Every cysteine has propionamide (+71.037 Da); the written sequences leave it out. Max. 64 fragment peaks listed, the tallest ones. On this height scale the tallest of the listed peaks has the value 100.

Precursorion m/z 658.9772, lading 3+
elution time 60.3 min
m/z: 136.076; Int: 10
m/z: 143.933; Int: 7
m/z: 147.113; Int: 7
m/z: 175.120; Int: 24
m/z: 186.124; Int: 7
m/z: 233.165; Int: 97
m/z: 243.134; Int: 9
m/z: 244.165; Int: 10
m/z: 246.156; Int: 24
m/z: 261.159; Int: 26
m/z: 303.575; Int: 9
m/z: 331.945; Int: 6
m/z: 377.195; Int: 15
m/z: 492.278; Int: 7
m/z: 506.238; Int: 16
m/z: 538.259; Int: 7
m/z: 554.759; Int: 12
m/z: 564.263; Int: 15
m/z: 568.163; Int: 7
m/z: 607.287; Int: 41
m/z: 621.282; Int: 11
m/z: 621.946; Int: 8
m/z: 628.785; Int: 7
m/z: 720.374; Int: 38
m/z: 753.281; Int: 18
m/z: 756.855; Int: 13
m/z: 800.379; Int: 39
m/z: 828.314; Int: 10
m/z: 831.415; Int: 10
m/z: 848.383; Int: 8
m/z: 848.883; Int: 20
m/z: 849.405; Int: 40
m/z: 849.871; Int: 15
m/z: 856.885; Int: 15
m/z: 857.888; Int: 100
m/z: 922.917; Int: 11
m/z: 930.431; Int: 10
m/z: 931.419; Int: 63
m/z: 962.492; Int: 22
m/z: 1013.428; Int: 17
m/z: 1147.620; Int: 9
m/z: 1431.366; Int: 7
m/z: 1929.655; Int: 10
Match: LFDSNNDGKLELTEMAR, carrying a sodium ion in place of a proton (+21.982 Da) at an undetermined site - strong, 90%
Taxon: Bos taurus | Observed mass: 1973.910 Da
Annotated peaks:
y15^2	857.888
a2	233.165
y16^2	931.419
y5	607.287
y7	849.405
y14^2	800.379
y6	720.374
b2	261.159
y2	246.156
y1	175.120
y8	962.492
y15-H2O^2	848.883
b9	1013.428
y4	506.238
y3	377.195
b15-NH3^2	856.885
y13^2	756.855
b10-H2O^2	554.759
y16-NH3^2	922.917
y16^3	621.282
b7	828.314
internal-LE	243.134
y10	1147.620
internal-GK	186.124

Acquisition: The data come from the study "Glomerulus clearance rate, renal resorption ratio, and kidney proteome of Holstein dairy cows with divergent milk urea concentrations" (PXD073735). Sample from Bos taurus. Experimental condition: strain: German Holstein; material: kidney cortex and medulla; medium: total mixed ration, 15% crude protein. Digest: trypsin. The mass spectrometer was Q Exactive HF.